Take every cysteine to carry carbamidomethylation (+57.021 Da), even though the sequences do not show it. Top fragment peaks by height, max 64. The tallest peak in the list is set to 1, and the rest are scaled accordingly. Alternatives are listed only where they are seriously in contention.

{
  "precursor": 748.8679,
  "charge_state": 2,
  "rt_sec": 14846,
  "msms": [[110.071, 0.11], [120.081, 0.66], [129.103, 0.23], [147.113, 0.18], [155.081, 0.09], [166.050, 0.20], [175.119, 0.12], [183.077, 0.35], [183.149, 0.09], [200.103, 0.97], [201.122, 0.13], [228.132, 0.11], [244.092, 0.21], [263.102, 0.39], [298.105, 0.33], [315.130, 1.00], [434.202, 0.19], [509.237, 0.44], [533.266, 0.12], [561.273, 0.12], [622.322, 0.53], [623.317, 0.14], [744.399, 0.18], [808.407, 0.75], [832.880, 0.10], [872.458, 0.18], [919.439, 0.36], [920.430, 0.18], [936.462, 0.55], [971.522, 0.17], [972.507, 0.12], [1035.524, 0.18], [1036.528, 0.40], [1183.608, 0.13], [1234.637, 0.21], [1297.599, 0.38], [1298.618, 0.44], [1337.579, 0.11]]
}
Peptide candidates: {"AQDFVQWLM(+15.99)NTK": 0.99}
Modified residues: oxidation on M9
Precursor error: +5.5 ppm
Intensity explained: 69%
Bond coverage: 8 of 11
Species: Homo sapiens
Order not shown by the fragments: A1-Q2, M9-T11
What each peak is: 120.081 = imm F, 129.103 = y1-H2O, 147.113 = y1, 183.077 = b2-NH3, 200.103 = b2, 228.132 = int VQ, 244.092 = int QD, 263.102 = int DF, 298.105 = b3-NH3, 315.130 = b3, 509.237 = y4, 561.273 = b5, 622.322 = y5, 744.399 = y6-CH4SO, 808.407 = y6, 872.458 = y7-CH4SO, 919.439 = y7-NH3, 936.462 = y7, 1035.524 = y8

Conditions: The sample material stems from Homo sapiens. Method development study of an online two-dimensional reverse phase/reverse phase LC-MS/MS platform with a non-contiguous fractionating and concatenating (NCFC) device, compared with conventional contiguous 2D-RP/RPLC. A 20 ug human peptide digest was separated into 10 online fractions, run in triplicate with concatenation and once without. Sample conditions: fraction: 10. Proteolysis was carried out with trypsin. Which fragmentation method? HCD.